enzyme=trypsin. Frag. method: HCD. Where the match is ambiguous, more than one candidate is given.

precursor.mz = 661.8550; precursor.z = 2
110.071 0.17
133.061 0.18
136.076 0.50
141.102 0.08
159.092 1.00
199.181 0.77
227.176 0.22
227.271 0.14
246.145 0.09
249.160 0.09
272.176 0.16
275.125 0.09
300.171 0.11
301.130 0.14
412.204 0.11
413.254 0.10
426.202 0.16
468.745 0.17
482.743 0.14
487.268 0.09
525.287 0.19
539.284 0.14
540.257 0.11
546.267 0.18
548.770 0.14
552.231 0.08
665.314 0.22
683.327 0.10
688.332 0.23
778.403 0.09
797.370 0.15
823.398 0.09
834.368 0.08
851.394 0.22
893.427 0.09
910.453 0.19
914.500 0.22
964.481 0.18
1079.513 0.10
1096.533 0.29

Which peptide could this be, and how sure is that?
LLWLNHHYIN
Match confidence: 0.99
Next best: none

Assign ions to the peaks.
y_1 = 133.061; y_2 = 246.145; y_4 = 546.267; y_5 = 683.327; y_6 = 797.370; y_7 = 910.453; y_8 = 1096.533; y_8²⁺ = 548.770; b_2 = 227.176; b_3 = 413.254; b_7 = 914.500; b_8²⁺ = 539.284; y_7-NH3 = 893.427; y_8-NH3 = 1079.513; y_8-NH3²⁺ = 540.257; a_2 = 199.181; LW-CO internal = 272.176; HH internal = 275.125; LW internal = 300.171; HY internal = 301.130; NHHY internal = 552.231; imm. H = 110.071; imm. Y = 136.076; imm. W = 159.092

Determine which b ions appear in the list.
b2, b3, b7 and b8.

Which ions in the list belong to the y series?
y1, y2, y4, y5, y6, y7 and y8.